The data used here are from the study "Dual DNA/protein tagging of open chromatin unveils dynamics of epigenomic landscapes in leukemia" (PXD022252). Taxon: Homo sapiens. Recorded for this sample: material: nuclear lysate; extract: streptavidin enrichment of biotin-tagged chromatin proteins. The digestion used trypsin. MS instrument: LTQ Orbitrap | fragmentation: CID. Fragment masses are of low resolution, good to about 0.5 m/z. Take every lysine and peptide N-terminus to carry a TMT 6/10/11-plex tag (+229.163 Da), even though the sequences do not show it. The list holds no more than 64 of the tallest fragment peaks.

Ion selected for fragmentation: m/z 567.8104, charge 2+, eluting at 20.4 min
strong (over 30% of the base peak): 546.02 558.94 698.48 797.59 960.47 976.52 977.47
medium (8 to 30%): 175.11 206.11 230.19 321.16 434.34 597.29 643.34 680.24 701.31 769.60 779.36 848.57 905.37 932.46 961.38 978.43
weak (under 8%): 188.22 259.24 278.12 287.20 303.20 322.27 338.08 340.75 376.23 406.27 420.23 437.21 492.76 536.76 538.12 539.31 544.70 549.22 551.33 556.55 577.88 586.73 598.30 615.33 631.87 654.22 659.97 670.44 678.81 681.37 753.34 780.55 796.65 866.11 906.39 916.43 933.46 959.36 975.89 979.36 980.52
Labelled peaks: 175.11 = y1 +R; 338.08 = y2 +Y; 437.21 = y3 +V; 701.31 = y5 +YT; 848.57 = y6 +F; 287.20 = b1 +G; 434.34 = b2 +F; 597.29 = b3 +Y; 698.48 = b4 +T; 797.59 = b5 +V; 960.47 = b6 +Y; 321.16 = y2-NH3; 420.23 = y3-NH3; 680.24 = b4-H2O; 779.36 = b5-H2O; 259.24 = a1; 406.27 = a2; 932.46 = a6; 558.94 = p-H2O++; 598.30 = b3 isotope; 681.37 = b4-H2O isotope; 780.55 = b5-H2O isotope; 961.38 = b6 isotope
Proposed peptide: GFYTVYR, probability 99%
PTMs: only the fixed ones
Elemental formula: C52[13C]4H80N11[15N]O13
Error: -0.9 ppm
Bonds covered: 6 of 6
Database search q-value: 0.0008
Measured neutral mass: 1133.606 Da